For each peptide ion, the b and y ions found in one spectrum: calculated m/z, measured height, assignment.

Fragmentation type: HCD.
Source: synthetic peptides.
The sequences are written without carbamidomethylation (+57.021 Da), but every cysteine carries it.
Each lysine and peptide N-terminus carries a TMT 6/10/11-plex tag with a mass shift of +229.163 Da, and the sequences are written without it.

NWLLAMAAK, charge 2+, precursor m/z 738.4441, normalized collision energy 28
m/z 344.213: 530 = b1
m/z 376.276: 630 = y1
m/z 447.313: 480 = y2
m/z 518.350: 530 = y3
m/z 530.292: 590 = b2
m/z 643.377: 770 = b3
m/z 649.390: 600 = y4
m/z 720.428: 1000 = y5
m/z 756.461: 790 = b4
m/z 827.498: 470 = b5
m/z 833.512: 580 = y6
m/z 946.596: 300 = y7
m/z 958.538: 380 = b6
m/z 1029.575: 220 = b7
m/z 1100.612: 170 = b8
m/z 1132.675: 200 = y8

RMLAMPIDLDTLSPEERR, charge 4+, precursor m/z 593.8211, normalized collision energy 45
m/z 166.114: 130 = y2^2
m/z 175.119: 620 = y1
m/z 193.639: 140 = b1^2
m/z 230.635: 100 = y3^2
m/z 259.160: 80 = b2^2
m/z 315.702: 110 = b3^2
m/z 331.220: 100 = y2
m/z 343.683: 150 = y5^2
m/z 351.220: 300 = b4^2
m/z 386.271: 70 = b1
m/z 387.199: 90 = y6^2
m/z 416.740: 410 = b5^2
m/z 443.741: 30 = y7^2
m/z 460.263: 50 = y3
m/z 465.267: 350 = b6^2
m/z 494.265: 230 = y8^2
m/z 517.312: 60 = b2
m/z 521.809: 130 = b7^2
m/z 551.778: 30 = y9^2
m/z 579.322: 1000 = b8^2
m/z 589.305: 20 = y4
m/z 608.320: 90 = y10^2
m/z 630.396: 110 = b3
m/z 635.864: 50 = b9^2
m/z 665.833: 40 = y11^2
m/z 686.358: 110 = y5
m/z 693.378: 260 = b10^2
m/z 701.433: 240 = b4
m/z 722.376: 50 = y12^2
m/z 770.902: 40 = y13^2
m/z 773.390: 100 = y6
m/z 832.473: 230 = b5
m/z 886.474: 20 = y7
m/z 987.522: 20 = y8
m/z 1157.637: 100 = b8

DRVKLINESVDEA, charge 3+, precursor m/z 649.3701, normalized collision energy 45
m/z 219.098: 77 = y2
m/z 251.153: 212 = b2^2
m/z 334.124: 58 = y3
m/z 345.197: 1000 = b1
m/z 479.316: 404 = b4^2
m/z 501.298: 192 = b2
m/z 535.858: 442 = b5^2
m/z 592.400: 385 = b6^2
m/z 600.367: 250 = b3
m/z 649.421: 981 = b7^2
m/z 713.943: 615 = b8^2
m/z 757.459: 308 = b9^2
m/z 864.506: 58 = b11^2

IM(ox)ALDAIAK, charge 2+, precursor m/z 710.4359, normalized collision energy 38
m/z 343.254: 750 = b1
m/z 376.276: 680 = y1
m/z 447.313: 710 = y2
m/z 490.290: 170 = b2
m/z 560.397: 280 = y3
m/z 561.327: 120 = b3
m/z 631.434: 1000 = y4
m/z 674.411: 90 = b4
m/z 746.461: 380 = y5
m/z 789.438: 260 = b5
m/z 859.545: 250 = y6
m/z 860.475: 140 = b6
m/z 930.582: 250 = y7
m/z 973.559: 130 = b7
m/z 1044.596: 80 = b8
m/z 1077.618: 60 = y8

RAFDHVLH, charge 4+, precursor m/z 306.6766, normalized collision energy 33
m/z 156.077: 990 = y1
m/z 193.639: 100 = b1^2
m/z 229.158: 80 = b2^2
m/z 253.148: 60 = y4^2
m/z 269.161: 260 = y2
m/z 286.159: 20 = b5^3
m/z 302.692: 70 = b3^2
m/z 310.661: 10 = y5^2
m/z 360.206: 1000 = b4^2
m/z 368.229: 60 = y3
m/z 386.271: 10 = b1
m/z 428.735: 100 = b5^2
m/z 457.308: 10 = b2
m/z 604.377: 30 = b3
m/z 719.404: 30 = b4

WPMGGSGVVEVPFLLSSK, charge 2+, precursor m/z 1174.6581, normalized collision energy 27
m/z 376.276: 130 = y1
m/z 416.250: 1000 = b1
m/z 463.308: 130 = y2
m/z 513.302: 20 = b2
m/z 550.340: 250 = y3
m/z 644.343: 90 = b3
m/z 663.424: 100 = y4
m/z 701.364: 40 = b4
m/z 776.508: 70 = y5
m/z 845.418: 40 = b6
m/z 902.439: 20 = b7
m/z 967.037: 560 = y17^2
m/z 1001.508: 120 = b8
m/z 1020.629: 580 = y7
m/z 1100.576: 80 = b9
m/z 1119.698: 130 = y8
m/z 1229.619: 140 = b10
m/z 1248.740: 110 = y9
m/z 1328.687: 260 = b11
m/z 1347.808: 90 = y10
m/z 1503.898: 30 = y12
m/z 1572.808: 10 = b13
m/z 1590.930: 20 = y13
m/z 1685.892: 20 = b14
m/z 1798.976: 20 = b15
m/z 1933.067: 80 = y17

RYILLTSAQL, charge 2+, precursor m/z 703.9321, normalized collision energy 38
m/z 132.102: 120 = y1
m/z 260.160: 180 = y2
m/z 331.198: 20 = y3
m/z 386.271: 100 = b1
m/z 444.797: 380 = b5^2
m/z 495.321: 520 = b6^2
m/z 519.277: 10 = y5
m/z 538.837: 1000 = b7^2
m/z 549.335: 60 = b2
m/z 574.355: 600 = b8^2
m/z 638.385: 610 = b9^2
m/z 662.419: 120 = b3
m/z 775.503: 210 = b4
m/z 888.587: 220 = b5
m/z 989.635: 120 = b6
m/z 1076.667: 220 = b7
m/z 1147.704: 240 = b8
m/z 1275.762: 40 = b9

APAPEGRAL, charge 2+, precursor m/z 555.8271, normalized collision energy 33
m/z 132.102: 30 = y1
m/z 203.139: 70 = y2
m/z 301.207: 1000 = b1
m/z 321.682: 30 = y6^2
m/z 359.240: 10 = y3
m/z 398.260: 20 = b2
m/z 405.727: 30 = y8^2
m/z 416.262: 540 = y4
m/z 454.761: 430 = b7^2
m/z 469.297: 300 = b3
m/z 490.280: 100 = b8^2
m/z 642.357: 100 = y6
m/z 695.393: 370 = b5
m/z 713.394: 30 = y7
m/z 752.414: 40 = b6
m/z 810.447: 940 = y8

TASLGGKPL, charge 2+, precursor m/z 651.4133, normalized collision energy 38
m/z 229.155: 160 = y2
m/z 331.218: 370 = b1
m/z 402.255: 280 = b2
m/z 489.287: 360 = b3
m/z 537.340: 1000 = b7^2
m/z 585.866: 40 = b8^2
m/z 586.413: 70 = y3
m/z 602.371: 200 = b4
m/z 643.434: 110 = y4
m/z 659.393: 130 = b5
m/z 700.456: 320 = y5
m/z 716.414: 110 = b6
m/z 813.540: 100 = y6
m/z 900.572: 150 = y7
m/z 971.609: 160 = y8
m/z 1073.672: 70 = b7

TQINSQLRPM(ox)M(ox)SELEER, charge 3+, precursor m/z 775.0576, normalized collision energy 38
m/z 175.119: 1000 = y1
m/z 304.162: 880 = y2
m/z 331.218: 330 = b1
m/z 433.204: 60 = y3
m/z 459.276: 680 = b2
m/z 546.288: 230 = y4
m/z 572.361: 430 = b3
m/z 585.843: 140 = b8^2
m/z 675.331: 160 = y5
m/z 686.403: 310 = b4
m/z 762.363: 190 = y6
m/z 773.435: 200 = b5
m/z 819.385: 30 = y13^2
m/z 901.494: 300 = b6
m/z 1010.506: 40 = b15^2
m/z 1014.578: 200 = b7

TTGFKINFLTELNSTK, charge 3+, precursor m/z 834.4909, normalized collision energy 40
m/z 331.218: 260 = b1
m/z 376.276: 980 = y1
m/z 432.266: 130 = b2
m/z 477.323: 280 = y2
m/z 489.287: 140 = b3
m/z 497.310: 390 = b5^2
m/z 553.852: 210 = b6^2
m/z 564.355: 460 = y3
m/z 610.874: 1000 = b7^2
m/z 636.355: 210 = b4
m/z 678.398: 490 = y4
m/z 684.408: 660 = b8^2
m/z 698.388: 40 = y10^2
m/z 740.950: 460 = b9^2
m/z 791.482: 580 = y5
m/z 855.995: 290 = b11^2
m/z 912.537: 110 = b12^2
m/z 920.525: 220 = y6
m/z 969.559: 60 = b13^2
m/z 993.613: 160 = b5
m/z 1021.573: 350 = y7
m/z 1035.604: 50 = y14^2
m/z 1063.599: 130 = b15^2
m/z 1106.697: 90 = b6
m/z 1134.657: 170 = y8
m/z 1220.740: 130 = b7
m/z 1281.725: 80 = y9
m/z 1367.809: 60 = b8
m/z 1395.768: 100 = y10

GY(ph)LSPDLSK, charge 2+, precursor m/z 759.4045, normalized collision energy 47
m/z 287.192: 1000 = b1
m/z 376.276: 500 = y1
m/z 463.308: 490 = y2
m/z 530.221: 960 = b2
m/z 576.392: 470 = y3
m/z 616.312: 120 = y8^2
m/z 643.305: 250 = b3
m/z 691.419: 60 = y4
m/z 730.337: 120 = b4
m/z 788.472: 240 = y5
m/z 827.390: 20 = b5
m/z 875.504: 80 = y6
m/z 942.417: 240 = b6
m/z 988.588: 20 = y7

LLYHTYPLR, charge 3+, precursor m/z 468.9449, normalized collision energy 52
m/z 175.119: 370 = y1
m/z 288.203: 50 = y2
m/z 343.254: 1000 = b1
m/z 385.256: 140 = y3
m/z 456.338: 520 = b2
m/z 548.319: 50 = y4
m/z 619.402: 130 = b3
m/z 649.367: 40 = y5

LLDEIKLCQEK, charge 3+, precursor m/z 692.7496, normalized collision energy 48
m/z 343.254: 1000 = b1
m/z 376.276: 510 = y1
m/z 456.338: 270 = b2
m/z 505.318: 190 = y2
m/z 571.365: 950 = b3
m/z 585.879: 80 = b6^2
m/z 632.378: 30 = y6^2
m/z 633.377: 100 = y3
m/z 642.421: 20 = b7^2
m/z 688.920: 10 = y7^2
m/z 700.408: 610 = b4
m/z 722.436: 10 = b8^2
m/z 753.442: 20 = y8^2
m/z 793.408: 200 = y4
m/z 813.492: 180 = b5
m/z 906.492: 130 = y5